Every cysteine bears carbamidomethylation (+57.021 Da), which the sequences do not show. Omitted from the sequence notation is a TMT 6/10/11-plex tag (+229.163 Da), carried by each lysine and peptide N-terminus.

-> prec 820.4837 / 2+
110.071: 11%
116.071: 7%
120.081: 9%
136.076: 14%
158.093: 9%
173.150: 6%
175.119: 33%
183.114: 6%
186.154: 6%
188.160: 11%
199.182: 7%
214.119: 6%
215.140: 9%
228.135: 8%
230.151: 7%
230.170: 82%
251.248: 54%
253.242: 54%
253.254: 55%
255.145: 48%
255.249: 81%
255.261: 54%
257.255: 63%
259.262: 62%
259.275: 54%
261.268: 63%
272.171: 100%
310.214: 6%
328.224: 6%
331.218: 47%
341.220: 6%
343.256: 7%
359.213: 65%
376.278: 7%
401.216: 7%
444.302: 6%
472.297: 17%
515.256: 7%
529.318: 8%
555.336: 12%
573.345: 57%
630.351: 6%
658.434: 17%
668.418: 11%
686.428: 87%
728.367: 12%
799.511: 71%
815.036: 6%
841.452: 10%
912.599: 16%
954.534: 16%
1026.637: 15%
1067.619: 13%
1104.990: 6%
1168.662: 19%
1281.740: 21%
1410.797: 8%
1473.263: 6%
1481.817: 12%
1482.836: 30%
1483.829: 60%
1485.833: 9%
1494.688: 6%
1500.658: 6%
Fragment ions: 158.09 -> y1-NH3, 175.12 -> y1, 214.12 -> internal NV, 215.14 -> internal IT, 228.14 -> internal IN, 230.17 -> intact tag, 255.15 -> y2-NH3, 272.17 -> y2, 310.21 -> internal ITL-H2O, 328.22 -> internal ITL, 331.22 -> a1, 341.22 -> internal IIN, 359.21 -> b1, 401.22 -> y3, 444.30 -> a2, 472.30 -> b2, 515.26 -> y4, 555.34 -> b3-H2O, 573.35 -> b3, 658.43 -> a4, 668.42 -> b4-H2O, 686.43 -> b4, 728.37 -> y6, 799.51 -> b5, 841.45 -> y7, 912.60 -> b6, 954.53 -> y8, 1026.64 -> b7, 1067.62 -> y9, 1168.66 -> y10, 1281.74 -> y11
Proposed peptides:
  EITLIINVNEPR (prob. 99%)
Elemental formula: C70[13C]4H127N18[15N]O22
Theoretical neutral mass: 1638.9508 Da
Intensity explained: 51%
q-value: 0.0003
Neutral mass: 1638.953 Da
Residues whose order the peaks leave open: none

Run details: Source organism: Mytilus galloprovincialis. Digested with trypsin. MS/MS acquired on LTQ Orbitrap Elite.